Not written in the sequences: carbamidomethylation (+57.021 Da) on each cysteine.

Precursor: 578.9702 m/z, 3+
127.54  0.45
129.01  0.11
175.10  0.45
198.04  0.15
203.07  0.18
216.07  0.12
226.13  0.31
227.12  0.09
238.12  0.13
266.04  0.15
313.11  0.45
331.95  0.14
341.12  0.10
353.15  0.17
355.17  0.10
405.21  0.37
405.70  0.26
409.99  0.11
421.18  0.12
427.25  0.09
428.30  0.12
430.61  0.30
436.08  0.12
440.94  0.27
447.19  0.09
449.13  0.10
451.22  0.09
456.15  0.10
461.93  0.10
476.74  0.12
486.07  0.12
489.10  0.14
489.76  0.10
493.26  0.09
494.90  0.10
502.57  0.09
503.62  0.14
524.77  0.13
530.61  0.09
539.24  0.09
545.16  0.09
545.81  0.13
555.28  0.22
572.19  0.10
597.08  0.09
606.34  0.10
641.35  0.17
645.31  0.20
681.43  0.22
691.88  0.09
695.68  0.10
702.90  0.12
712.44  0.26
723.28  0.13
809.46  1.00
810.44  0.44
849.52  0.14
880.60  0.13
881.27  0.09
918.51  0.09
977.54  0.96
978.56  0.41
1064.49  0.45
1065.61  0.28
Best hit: AMENPQSPAPAIRPQK 99%
Modifications: none; Elemental formula: C74H123N23O23S; Monoisotopic mass: 1733.8883 Da; Matched intensity: 48%; Bonds covered: 9 of 15; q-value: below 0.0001; Protein match: Uncharacterized protein (Tery_3953, Q10XP4); Residues: 80-95; Organism: Trichodesmium erythraeum; Neutral mass: 1733.889 Da
Fragment ions: y5 at 641.35, y6 at 712.44, y7 at 809.46, y7^2 at 405.21, y8 at 880.60, y8^2 at 440.94, y9 at 977.54, y9^2 at 489.76, y10 at 1064.49, y11^2 at 597.08, y12^2 at 645.31, b2 at 203.07, b8^2 at 428.30, y1-18 at 129.01, y3-17 at 355.17, a2 at 175.10, y7 isotope at 810.44, y9 isotope at 978.56, y10 isotope at 1065.61

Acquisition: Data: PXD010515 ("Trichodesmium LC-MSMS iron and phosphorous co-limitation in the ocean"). The sample comes from Trichodesmium erythraeum IMS101. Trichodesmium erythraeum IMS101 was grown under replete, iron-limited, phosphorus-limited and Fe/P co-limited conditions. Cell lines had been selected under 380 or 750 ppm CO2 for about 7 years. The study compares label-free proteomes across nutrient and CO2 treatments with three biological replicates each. Experimental condition: strain: IMS101. The protein sample was treated with trypsin for digestion. Data acquired on Orbitrap Fusion. Fragment m/z values are accurate only to about 0.5.